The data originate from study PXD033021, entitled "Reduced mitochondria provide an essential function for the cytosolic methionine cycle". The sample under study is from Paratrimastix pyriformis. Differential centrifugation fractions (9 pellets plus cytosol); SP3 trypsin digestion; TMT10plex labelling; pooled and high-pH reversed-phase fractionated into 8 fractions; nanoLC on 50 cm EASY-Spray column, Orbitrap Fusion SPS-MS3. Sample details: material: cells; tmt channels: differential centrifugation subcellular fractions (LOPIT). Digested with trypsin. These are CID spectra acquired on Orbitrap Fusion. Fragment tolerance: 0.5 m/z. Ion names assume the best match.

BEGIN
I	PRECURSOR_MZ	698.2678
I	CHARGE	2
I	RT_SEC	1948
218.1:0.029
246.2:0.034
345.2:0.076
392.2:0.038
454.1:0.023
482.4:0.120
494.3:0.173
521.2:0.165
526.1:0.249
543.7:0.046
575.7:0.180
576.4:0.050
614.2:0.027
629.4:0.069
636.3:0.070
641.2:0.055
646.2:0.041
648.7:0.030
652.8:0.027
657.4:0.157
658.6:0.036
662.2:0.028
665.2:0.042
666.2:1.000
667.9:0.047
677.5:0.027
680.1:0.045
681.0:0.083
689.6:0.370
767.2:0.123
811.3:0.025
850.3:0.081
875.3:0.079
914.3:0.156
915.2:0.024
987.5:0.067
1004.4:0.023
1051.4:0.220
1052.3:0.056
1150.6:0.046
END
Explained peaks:
| m/z | ion |
|---|---|
| 218.1 | a2 |
| 246.2 | b2 |
| 345.2 | b3 |
| 392.2 | y3 |
| 482.4 | b4 |
| 521.2 | y4 |
| 526.1 | y8(2+) |
| 575.7 | y9(2+) |
| 629.4 | b5 |
| 636.3 | y5 |
| 641.2 | y10(2+) |
| 689.6 | precursor-H2O(2+) |
| 767.2 | y6 |
| 875.3 | b7 |
| 914.3 | y7 |
| 915.2 | y7 isotope |
| 987.5 | b8-NH3 |
| 1004.4 | b8 |
| 1051.4 | y8 |
| 1052.3 | y8 isotope |
| 1150.6 | y9 |
Sequences that fit:
1. NMVHM[Oxidation]MDEC[Carbamidomethyl]GR (prob. 0.95)
Mods: oxidation on M5 and carbamidomethylation on C9; Elemental formula: C52H86N18O19S4; Calculated mass: 1394.5199 Da; Precursor mass error: +0.8 ppm; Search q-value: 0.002; From protein: NAD(P) transhydrogenase, mitochondrial (PAPYR_8461, B0F474); Residues: 871-881; Protein's organism: Paratrimastix pyriformis; Measured neutral mass: 1394.521 Da; Order not shown by the fragments: C9-R11